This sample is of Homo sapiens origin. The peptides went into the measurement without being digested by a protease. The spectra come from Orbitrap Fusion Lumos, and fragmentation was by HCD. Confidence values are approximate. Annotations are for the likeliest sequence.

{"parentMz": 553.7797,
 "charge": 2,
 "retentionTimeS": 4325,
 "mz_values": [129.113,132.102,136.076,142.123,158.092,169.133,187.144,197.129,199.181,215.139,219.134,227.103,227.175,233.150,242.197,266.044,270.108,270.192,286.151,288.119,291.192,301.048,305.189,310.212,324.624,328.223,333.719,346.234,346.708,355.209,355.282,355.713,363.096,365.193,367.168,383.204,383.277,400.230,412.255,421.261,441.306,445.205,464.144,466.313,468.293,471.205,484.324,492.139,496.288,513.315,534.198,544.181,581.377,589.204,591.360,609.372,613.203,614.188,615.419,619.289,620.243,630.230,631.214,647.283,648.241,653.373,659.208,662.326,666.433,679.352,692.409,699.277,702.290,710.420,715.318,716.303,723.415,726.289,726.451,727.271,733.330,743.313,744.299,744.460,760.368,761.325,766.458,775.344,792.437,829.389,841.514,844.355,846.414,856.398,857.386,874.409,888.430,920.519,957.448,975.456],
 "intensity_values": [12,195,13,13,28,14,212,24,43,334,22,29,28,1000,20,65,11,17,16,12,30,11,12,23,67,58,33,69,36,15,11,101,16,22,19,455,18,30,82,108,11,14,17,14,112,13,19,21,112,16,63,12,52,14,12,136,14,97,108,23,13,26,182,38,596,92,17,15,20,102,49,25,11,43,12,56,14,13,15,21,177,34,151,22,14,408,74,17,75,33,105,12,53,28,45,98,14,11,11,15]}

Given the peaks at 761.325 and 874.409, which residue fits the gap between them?
A residue mass of 113.084, that of leucine or isoleucine (L/I), matches the observed gap of 113.084.

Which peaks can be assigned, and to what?
Imm-R: 129.113
y1: 132.102
LL-CO internal: 199.181
y2-H2O: 215.139
LL internal: 227.175
y2: 233.150
RL-CO internal: 242.197
RL internal: 270.192
b5^2: 324.624
y3-H2O: 328.223
y3: 346.234
RLL internal: 383.277
y4-H2O: 441.306
a4: 464.144
RLLT internal: 484.324
b4: 492.139
y5: 615.419
a5: 620.243
b5-H2O: 630.230
b5-NH3: 631.214
b5: 648.241
a6: 733.330
b6-H2O: 743.313
b6-NH3: 744.299
b6: 761.325
a7: 846.414
b7-H2O: 856.398
b7-NH3: 857.386
b7: 874.409
b8-H2O: 957.448
b8: 975.456

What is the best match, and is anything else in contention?
M[Oxidation]DDNRLLTL
Probability correct: 0.99
Alternatives: n/a

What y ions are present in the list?
y1, y2, y3 and y5.

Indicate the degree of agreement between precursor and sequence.
Since the calculated m/z is 553.7792, the error works out to +1.0 ppm.